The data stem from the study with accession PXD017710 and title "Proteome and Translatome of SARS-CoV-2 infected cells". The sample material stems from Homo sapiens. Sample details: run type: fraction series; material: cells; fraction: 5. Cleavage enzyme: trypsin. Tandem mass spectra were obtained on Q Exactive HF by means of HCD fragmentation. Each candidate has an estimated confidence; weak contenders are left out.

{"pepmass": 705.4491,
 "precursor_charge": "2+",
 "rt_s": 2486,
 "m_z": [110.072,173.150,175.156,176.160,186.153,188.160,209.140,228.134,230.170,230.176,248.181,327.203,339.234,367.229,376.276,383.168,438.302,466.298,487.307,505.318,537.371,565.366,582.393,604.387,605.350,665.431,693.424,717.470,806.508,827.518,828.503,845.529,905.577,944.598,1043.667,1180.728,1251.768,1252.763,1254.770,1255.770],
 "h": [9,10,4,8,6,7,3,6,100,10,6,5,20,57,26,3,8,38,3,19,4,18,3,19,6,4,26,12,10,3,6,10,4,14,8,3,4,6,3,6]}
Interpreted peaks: y1 +K(+229.16) = 376.276, y2 +E = 505.318, y3 +V = 604.387, y4 +I = 717.470, y5 +Q = 845.529, y6 +V = 944.598, y7 +V = 1043.667, b1 +(+229.16)-H = 367.229, b2 +V = 466.298, b3 +V = 565.366, b4 +Q = 693.424, b5 +I = 806.508, b6 +V = 905.577, y2-H2O = 487.307, y5-H2O = 827.518, y5-NH3 = 828.503, a1 = 339.234, a2 = 438.302, a3 = 537.371, a4 = 665.431, int. VQ = 228.134, int. VVQ = 327.203, immonium H = 110.072, whole tag = 230.170
Peptide call: (+229.16)-HVVQIVEK(+229.16) [0.99]
Precursor error: +2.0 ppm
Protein: SR-related and CTD-associated factor 4 (SCAF4, O95104)
Organism: Homo sapiens
Observed mass: 1408.884 Da